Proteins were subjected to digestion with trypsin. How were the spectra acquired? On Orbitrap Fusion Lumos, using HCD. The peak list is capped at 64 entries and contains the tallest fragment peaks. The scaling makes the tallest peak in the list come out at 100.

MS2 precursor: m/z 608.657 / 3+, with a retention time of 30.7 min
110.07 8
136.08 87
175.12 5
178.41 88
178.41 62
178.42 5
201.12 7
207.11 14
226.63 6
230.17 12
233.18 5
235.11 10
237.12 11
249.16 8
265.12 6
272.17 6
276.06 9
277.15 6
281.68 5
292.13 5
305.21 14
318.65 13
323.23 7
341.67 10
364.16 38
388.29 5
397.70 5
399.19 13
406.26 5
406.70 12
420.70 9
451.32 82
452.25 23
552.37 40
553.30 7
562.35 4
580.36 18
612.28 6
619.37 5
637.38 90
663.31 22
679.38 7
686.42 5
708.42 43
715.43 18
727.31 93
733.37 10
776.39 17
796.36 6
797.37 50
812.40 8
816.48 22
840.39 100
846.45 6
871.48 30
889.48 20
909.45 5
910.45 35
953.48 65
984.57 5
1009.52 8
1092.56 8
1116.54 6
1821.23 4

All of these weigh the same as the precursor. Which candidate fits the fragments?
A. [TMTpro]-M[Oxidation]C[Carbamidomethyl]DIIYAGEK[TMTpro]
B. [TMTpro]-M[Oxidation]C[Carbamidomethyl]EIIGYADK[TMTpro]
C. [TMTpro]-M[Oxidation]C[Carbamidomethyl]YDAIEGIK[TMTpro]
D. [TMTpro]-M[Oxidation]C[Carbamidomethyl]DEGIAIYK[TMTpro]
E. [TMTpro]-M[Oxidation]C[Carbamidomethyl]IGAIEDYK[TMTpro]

[TMTpro]-M[Oxidation]C[Carbamidomethyl]DIIYAGEK[TMTpro], choice A.

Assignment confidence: 0.99
Matched peaks: 136.08 = imm Y, 207.11 = YA-CO internal, 235.11 = YA internal, 249.16 = IY-CO internal, 276.06 = C[Carbamidomethyl]D internal, 277.15 = IY internal, 281.68 = y2-H2O++, 292.13 = YAG internal, 305.21 = intact tag, 451.32 = y1, 452.25 = b1, 562.35 = y2-H2O, 580.36 = y2, 612.28 = b2, 619.37 = y3-H2O, 637.38 = y3, 663.31 = b3-CH4SO, 708.42 = y4, 727.31 = b3, 776.39 = b4-CH4SO, 812.40 = a4, 840.39 = b4, 871.48 = y5, 889.48 = b5-CH4SO, 953.48 = b5, 984.57 = y6, 1116.54 = b6